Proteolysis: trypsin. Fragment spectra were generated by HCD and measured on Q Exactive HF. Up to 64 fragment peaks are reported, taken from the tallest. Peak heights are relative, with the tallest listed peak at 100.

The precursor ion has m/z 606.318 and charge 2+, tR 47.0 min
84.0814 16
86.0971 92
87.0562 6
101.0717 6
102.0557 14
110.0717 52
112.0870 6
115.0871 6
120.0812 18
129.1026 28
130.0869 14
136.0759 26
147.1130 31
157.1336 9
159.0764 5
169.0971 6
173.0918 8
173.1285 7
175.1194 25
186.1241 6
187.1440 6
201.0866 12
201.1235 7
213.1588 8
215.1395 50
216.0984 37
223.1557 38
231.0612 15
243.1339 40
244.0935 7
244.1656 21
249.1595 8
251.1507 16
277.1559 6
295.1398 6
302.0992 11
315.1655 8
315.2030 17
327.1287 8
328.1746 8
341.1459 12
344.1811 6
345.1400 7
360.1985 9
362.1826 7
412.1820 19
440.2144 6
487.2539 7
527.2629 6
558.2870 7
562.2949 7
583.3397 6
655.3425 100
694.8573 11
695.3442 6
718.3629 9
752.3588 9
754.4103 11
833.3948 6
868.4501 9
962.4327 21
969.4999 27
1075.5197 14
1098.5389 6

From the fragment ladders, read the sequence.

With a charge of 2+, the precursor at m/z 606.318 amounts to 1210.621 Da as a neutral molecule.

y ions read from the C-terminal end; the starting point is water plus a proton (19.018):
y1 147.1130: +128.0952 = K
y2 244.1656: +97.0526 = P
y3 315.2030: +71.0374 = A
y5 487.2539: +172.0509 = a gap (could be D + G, in either order)
y6 558.2870: +71.0331 = A
y7 655.3425: +97.0555 = P
y8 754.4103: +99.0678 = V
y9 868.4501: +114.0398 = N
y10 969.4999: +101.0498 = T
y11 1098.5389: +129.0390 = E
Intact peptide (MH+) less the final y ion: 113.09 = L/I

b ladder (N-terminus first), start = proton (1.007):
b2 243.1339: +242.1266 = a gap (could be E + L/I, or K + N, in either order)
b3 344.1811: +101.0472 = T

So far the sequence reads LETNVPA<172.0509>APK, with masses in place of the unread parts. Any L could be I.

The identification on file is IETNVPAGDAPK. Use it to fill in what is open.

GD accounts for the 172.0509 gap (calc. 172.048).
The peptide's calculated mass is 1210.619 Da.

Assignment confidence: 0.99
Fragment matches:
m/z 147.1130: y1
m/z 244.1656: y2
m/z 315.2030: y3
m/z 487.2539: y5
m/z 558.2870: y6
m/z 655.3425: y7
m/z 328.1746: y7++
m/z 754.4103: y8
m/z 868.4501: y9
m/z 969.4999: y10
m/z 1098.5389: y11
m/z 243.1339: b2
m/z 344.1811: b3
m/z 129.1026: y1-H2O
m/z 130.0869: y1-NH3
m/z 440.2144: b4-H2O
m/z 215.1395: a2
m/z 169.0971: internal-PA
m/z 216.0984: internal-TN
m/z 244.0935: internal-AGD
m/z 315.1655: internal-TNV
m/z 327.1287: internal-ETN-H2O
m/z 341.1459: internal-PAGD
m/z 345.1400: internal-ETN
m/z 412.1820: internal-PAGDA
m/z 84.0814: immonium K-NH3
m/z 86.0971: immonium L/I
m/z 87.0562: immonium N
m/z 102.0557: immonium E